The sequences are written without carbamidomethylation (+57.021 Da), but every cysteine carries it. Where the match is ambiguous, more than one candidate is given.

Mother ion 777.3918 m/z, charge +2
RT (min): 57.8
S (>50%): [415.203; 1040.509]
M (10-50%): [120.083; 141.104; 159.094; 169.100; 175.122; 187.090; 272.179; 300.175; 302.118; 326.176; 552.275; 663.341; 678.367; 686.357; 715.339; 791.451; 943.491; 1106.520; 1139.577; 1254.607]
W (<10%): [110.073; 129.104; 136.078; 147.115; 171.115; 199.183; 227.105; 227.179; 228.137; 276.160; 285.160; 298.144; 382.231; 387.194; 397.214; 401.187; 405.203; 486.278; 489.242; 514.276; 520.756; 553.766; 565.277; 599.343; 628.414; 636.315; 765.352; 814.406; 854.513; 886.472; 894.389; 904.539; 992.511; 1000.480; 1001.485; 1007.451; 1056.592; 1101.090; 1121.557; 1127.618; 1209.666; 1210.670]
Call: IWDVPEVYFEEK
Chance of being right: 99%
Modified residues: none | Chemical formula: C75H104N14O22 | Theoretical neutral mass: 1552.7450 Da | Precursor mass error: +15.5 ppm | Bond coverage: 9 of 11 | Precursor neutral mass: 1552.769 Da
Fragment ions: 147.115 [y(1)]; 276.160 [y(2)]; 405.203 [y(3)]; 552.275 [y(4)]; 715.339 [y(5)]; 814.406 [y(6)]; 1040.509 [y(8)]; 520.756 [y(8)++]; 1139.577 [y(9)]; 1254.607 [y(10)]; 300.175 [b(2)]; 415.203 [b(3)]; 514.276 [b(4)]; 129.104 [y(1)-H2O]; 387.194 [y(3)-H2O]; 1121.557 [y(9)-H2O]; 272.179 [a(2)]; 486.278 [a(4)]; 227.105 [int(PE)]; 302.118 [int(WD)]; 326.176 [int(VPE)]; 401.187 [int(WDV)]; 489.242 [int(PEVY)]; 636.315 [int(PEVYF)]; 765.352 [int(PEVYFE)]; 120.083 [immonium F]; 136.078 [immonium Y]; 159.094 [immonium W]
Probable co-eluting peptide: INSHYFMNVVAIGSIPEAVDR, charge 3, m/z 778.08; its peaks: 175.122 [y(1)]; 228.137 [b(2)]; 686.357 [y(6)]; 886.472 [y(8)]; 943.491 [y(9)]; 1007.451 [b(8)]; 1106.520 [b(9)]; 1127.618 [y(11)]

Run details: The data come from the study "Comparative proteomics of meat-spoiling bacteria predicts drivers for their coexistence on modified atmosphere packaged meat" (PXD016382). Sample conditions: material: bacterial cells; medium: meat simulation medium; time: exponential growth phase. Proteolysis: trypsin. Instrument = Q Exactive HF-X; fragmentation = HCD.